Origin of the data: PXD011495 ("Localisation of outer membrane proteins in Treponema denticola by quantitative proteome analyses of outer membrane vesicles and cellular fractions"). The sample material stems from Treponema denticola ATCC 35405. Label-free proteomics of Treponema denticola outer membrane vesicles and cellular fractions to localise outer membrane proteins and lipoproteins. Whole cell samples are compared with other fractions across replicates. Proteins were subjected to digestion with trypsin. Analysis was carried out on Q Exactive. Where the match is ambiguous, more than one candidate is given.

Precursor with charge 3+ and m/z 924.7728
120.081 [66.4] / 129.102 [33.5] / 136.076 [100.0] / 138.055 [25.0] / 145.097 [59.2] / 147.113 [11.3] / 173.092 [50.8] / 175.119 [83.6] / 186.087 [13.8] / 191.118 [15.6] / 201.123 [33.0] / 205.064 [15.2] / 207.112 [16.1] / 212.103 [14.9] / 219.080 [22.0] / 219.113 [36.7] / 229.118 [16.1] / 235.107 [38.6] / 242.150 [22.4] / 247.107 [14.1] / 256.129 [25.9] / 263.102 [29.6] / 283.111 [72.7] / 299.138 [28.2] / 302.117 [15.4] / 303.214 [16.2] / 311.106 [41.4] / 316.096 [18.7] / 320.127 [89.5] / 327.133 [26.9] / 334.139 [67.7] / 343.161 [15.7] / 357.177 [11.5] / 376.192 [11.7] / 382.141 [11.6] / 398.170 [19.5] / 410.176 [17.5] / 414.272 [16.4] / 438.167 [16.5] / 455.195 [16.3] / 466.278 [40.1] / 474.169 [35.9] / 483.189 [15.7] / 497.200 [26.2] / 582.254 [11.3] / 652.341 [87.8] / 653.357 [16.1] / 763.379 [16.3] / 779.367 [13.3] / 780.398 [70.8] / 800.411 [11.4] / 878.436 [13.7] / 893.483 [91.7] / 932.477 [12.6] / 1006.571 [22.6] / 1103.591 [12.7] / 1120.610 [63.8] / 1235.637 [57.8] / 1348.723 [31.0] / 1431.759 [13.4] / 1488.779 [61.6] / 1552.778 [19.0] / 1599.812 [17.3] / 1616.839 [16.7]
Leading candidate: TAM[Oxidation]YYAFDIQGM[Oxidation]IDNILQGEYKR, almost certain, 99%
Molecular formula: C123H186N30O39S2
Calculated monoisotopic mass: 2771.2935 Da
Intensity explained: 87%
Backbone bonds with an ion: 14 of 22
Precursor neutral mass: 2771.297 Da
Ions assigned:
120.081 [66.4] (imm F) / 129.102 [33.5] (unassigned) / 136.076 [100.0] (imm Y) / 138.055 [25.0] (unassigned) / 145.097 [59.2] (a2) / 147.113 [11.3] (unassigned) / 173.092 [50.8] (b2) / 175.119 [83.6] (y1) / 186.087 [13.8] (internal-QG) / 191.118 [15.6] (internal-AF-CO) / 201.123 [33.0] (internal-DI-CO) / 205.064 [15.2] (internal-GM[Oxidation]) / 207.112 [16.1] (internal-YA-CO) / 212.103 [14.9] (unassigned) / 219.080 [22.0] (internal-AM[Oxidation]) / 219.113 [36.7] (internal-AF) / 229.118 [16.1] (internal-DI) / 235.107 [38.6] (internal-YA) / 242.150 [22.4] (internal-IQ) / 247.107 [14.1] (unassigned) / 256.129 [25.9] (b3-CH4SO) / 263.102 [29.6] (internal-FD) / 283.111 [72.7] (internal-M[Oxidation]Y-CO) / 299.138 [28.2] (internal-YY-CO) / 302.117 [15.4] (b3-H2O) / 303.214 [16.2] (y2) / 311.106 [41.4] (internal-M[Oxidation]Y) / 316.096 [18.7] (unassigned) / 320.127 [89.5] (b3) / 327.133 [26.9] (internal-YY) / 334.139 [67.7] (internal-AFD) / 343.161 [15.7] (internal-IDN) / 357.177 [11.5] (internal-DIQ) / 376.192 [11.7] (unassigned) / 382.141 [11.6] (internal-AM[Oxidation]Y) / 398.170 [19.5] (internal-YYA) / 410.176 [17.5] (unassigned) / 414.272 [16.4] (unassigned) / 438.167 [16.5] (unassigned) / 455.195 [16.3] (a4) / 466.278 [40.1] (y3) / 474.169 [35.9] (internal-M[Oxidation]YY) / 483.189 [15.7] (b4) / 497.200 [26.2] (internal-YAFD) / 582.254 [11.3] (b5-CH4SO) / 652.341 [87.8] (y5) / 653.357 [16.1] (unassigned) / 763.379 [16.3] (y6-NH3) / 779.367 [13.3] (unassigned) / 780.398 [70.8] (y6) / 800.411 [11.4] (unassigned) / 878.436 [13.7] (unassigned) / 893.483 [91.7] (y7) / 932.477 [12.6] (unassigned) / 1006.571 [22.6] (y8) / 1103.591 [12.7] (y9-NH3) / 1120.610 [63.8] (y9) / 1235.637 [57.8] (y10) / 1348.723 [31.0] (y11) / 1431.759 [13.4] (y12-CH4SO) / 1488.779 [61.6] (y13-CH4SO) / 1552.778 [19.0] (y13) / 1599.812 [17.3] (unassigned) / 1616.839 [16.7] (y14-CH4SO)